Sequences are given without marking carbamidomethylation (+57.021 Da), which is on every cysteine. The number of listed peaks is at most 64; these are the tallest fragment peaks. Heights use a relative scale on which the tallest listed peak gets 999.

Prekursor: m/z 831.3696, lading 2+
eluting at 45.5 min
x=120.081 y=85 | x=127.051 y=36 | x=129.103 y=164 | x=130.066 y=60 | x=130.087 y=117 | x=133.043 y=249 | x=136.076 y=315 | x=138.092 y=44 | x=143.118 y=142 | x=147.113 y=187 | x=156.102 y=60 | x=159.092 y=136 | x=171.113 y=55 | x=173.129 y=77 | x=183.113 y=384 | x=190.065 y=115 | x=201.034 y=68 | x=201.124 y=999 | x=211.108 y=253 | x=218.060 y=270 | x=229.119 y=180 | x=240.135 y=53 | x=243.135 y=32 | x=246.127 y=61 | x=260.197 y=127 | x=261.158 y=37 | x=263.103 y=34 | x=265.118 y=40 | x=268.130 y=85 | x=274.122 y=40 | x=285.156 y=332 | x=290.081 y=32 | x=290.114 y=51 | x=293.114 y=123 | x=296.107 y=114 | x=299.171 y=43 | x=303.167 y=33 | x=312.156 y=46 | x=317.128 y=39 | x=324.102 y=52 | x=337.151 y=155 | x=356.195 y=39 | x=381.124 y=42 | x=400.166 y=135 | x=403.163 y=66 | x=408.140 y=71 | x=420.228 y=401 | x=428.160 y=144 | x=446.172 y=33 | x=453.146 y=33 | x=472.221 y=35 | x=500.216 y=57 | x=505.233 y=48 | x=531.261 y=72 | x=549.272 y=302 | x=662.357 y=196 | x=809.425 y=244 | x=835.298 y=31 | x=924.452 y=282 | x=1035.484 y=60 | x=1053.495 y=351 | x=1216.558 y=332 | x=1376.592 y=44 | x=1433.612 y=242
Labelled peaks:
147.113	y1 +K
260.197	y2 +L
420.228	y3 +C
549.272	y4 +E
662.357	y5 +L
809.425	y6 +F
924.452	y7 +D
1053.495	y8 +E
1216.558	y9 +Y
1376.592	y10 +C
1433.612	y11 +G
229.119	b2 +EV
446.172	b4 +GC
129.103	y1-H2O
130.087	y1-NH3
531.261	y4-H2O
1035.484	y8-H2O
211.108	b2-H2O
268.130	b3-H2O
428.160	b4-H2O
835.298	b7-H2O
201.124	a2
190.065	int. GC-CO
218.060	int. GC
243.135	int. LE
246.127	int. CL-CO
261.158	int. FL
263.103	int. DF
265.118	int. YE-CO
274.122	int. CL
290.081	int. EC
293.114	int. YE
296.107	int. CY-CO
317.128	int. VGC
324.102	int. CY
381.124	int. GCY
403.163	int. LEC
408.140	int. YED
453.146	int. CYE
505.233	int. EDFL
120.081	imm F
133.043	imm C(cam)
136.076	imm Y
Possible peptides:
- EVGCYEDFLECLK: high, 99%
Mods: only the fixed ones
Elemental formula: C72H108N16O25S2
Monoisotopic mass: 1660.7113 Da
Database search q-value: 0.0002
From protein: Myosin light chain alkali (A0A9E7YV02)
Order taken from the database: E1-V2

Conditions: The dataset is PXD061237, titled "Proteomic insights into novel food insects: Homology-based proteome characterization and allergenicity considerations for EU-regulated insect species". Experimental condition: material: dried whole insect powder. Digestion was done with trypsin. The data come from Q Exactive HF.